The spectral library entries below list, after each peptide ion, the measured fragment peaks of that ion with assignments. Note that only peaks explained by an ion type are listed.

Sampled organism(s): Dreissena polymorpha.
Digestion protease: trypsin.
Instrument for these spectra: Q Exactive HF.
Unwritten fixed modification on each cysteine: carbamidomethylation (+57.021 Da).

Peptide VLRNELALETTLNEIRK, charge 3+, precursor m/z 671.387
1103.603;26 [y9+]
1085.594;9 [y9-H2O+]
1038.592;35 [b9+]
974.563;51 [y8+]
957.531;10 [y8-NH3+]
909.552;45 [b8+]
881.557;13 [a8+]
873.513;35 [y7+]
796.467;100 [b7+]
772.467;42 [y6+]
768.476;14 [a7+]
725.431;26 [b6+]
659.383;54 [y5+]
644.372;10 [y11++]
642.358;11 [y5-NH3+]
612.347;27 [b5+]
545.339;13 [y4+]
487.785;9 [y8++]
437.259;8 [y7++]
416.299;19 [y3+]
398.737;8 [b7++]
243.132;16 [int. EL]
215.139;8 [int. TL]
185.129;8 [int. LA]
147.113;12 [y1+]
ID confidence: firm, 99%